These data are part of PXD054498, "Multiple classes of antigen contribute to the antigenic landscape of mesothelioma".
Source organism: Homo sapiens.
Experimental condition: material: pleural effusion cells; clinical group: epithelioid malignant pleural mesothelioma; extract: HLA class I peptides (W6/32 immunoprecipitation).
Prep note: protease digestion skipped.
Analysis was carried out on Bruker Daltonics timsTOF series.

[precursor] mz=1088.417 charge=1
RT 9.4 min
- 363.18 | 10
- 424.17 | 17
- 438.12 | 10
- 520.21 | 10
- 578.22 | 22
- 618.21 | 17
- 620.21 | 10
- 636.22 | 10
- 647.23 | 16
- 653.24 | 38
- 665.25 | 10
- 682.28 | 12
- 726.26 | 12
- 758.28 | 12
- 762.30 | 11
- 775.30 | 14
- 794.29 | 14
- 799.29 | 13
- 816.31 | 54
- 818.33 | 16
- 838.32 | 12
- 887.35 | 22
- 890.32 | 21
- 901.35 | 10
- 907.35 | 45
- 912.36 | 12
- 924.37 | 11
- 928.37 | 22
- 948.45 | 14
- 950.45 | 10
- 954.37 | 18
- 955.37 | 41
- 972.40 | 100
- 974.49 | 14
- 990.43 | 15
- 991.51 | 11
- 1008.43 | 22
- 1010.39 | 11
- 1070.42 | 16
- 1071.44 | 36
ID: NSAYGGDQNY [0.99]
Mods: none | Chemical formula: C45H61N13O19 | Explained intensity: 38% | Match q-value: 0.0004 | Protein: Heterogeneous nuclear ribonucleoprotein D-like (HNRNPDL, O14979) | Organism: Homo sapiens | Precursor neutral mass: 1087.410 Da | Stretches of unproven order: N1-S2, G5-D7, Q8-N9
Fragment assignments:
424.17 y3
578.22 y5-H2O
636.22 y6-NH3
647.23 b7-H2O
653.24 y6
665.25 b7
775.30 b8-H2O
799.29 y7-NH3
816.31 y7
887.35 y8
890.32 b9-NH3
907.35 b9
1070.42 prec-H2O